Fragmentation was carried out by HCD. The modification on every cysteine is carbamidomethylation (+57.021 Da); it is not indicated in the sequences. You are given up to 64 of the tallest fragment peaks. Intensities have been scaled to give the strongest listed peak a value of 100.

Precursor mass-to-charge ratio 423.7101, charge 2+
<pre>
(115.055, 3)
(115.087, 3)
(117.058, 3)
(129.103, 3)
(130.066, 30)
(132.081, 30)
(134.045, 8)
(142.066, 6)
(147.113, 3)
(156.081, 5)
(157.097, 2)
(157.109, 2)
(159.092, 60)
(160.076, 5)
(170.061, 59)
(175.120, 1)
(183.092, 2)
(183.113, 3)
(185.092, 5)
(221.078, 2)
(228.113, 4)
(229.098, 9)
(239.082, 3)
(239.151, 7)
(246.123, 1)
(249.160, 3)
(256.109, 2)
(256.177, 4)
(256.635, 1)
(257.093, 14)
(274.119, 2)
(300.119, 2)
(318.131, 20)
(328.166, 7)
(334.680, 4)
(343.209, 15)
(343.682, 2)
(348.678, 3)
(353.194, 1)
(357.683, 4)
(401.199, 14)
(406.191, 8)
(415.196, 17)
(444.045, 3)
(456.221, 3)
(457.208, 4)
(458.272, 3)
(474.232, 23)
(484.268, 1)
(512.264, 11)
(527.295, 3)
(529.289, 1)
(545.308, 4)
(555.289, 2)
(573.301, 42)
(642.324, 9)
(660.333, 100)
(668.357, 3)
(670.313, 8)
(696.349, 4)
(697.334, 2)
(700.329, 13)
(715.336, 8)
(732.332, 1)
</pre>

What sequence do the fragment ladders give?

The precursor at m/z 423.7101 with charge 2+ has a neutral mass of 845.406 Da.

y ladder, read from the C-terminal end, beginning with water plus a proton (19.018):
y1 134.045: +115.027 = D
y2 221.078: +87.033 = S
y3 318.131: +97.053 = P
y4 474.232: +156.101 = R
y5 573.301: +99.069 = V
y6 660.333: +87.032 = S
From the end of the y ladder to the whole peptide (MH+): 186.08 = W

b series, read from the N-terminus, beginning at a proton (1.007):
b2 274.119: +273.112 = a gap consistent with C(+57.02) + L/I, or S + W
b4 529.289: +255.170 = a gap consistent with R + V
Last b ion to MH+ minus water: 299.11 = an open gap

The match is WSVRPSD (calculated mass 845.403 Da).

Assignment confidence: high, 99%
Peak annotations: y1 134.045 | y2 221.078 | y3 318.131 | y4 474.232 | y5 573.301 | y6 660.333 | b2 274.119 | b4 529.289 | y3-H2O 300.119 | y4-H2O 456.221 | y4-NH3 457.208 | y5-H2O 555.289 | y6-H2O 642.324 | b2-H2O 256.109 | b4-NH3 512.264 | b4-NH3++ 256.635 | b6-NH3 696.349 | b6-NH3++ 348.678 | a2 246.123 | parent-NH3++ 415.196 | int. PS-CO 157.097 | int. PS 185.092 | int. VR 256.177 | int. SVR 343.209 | immonium W 159.092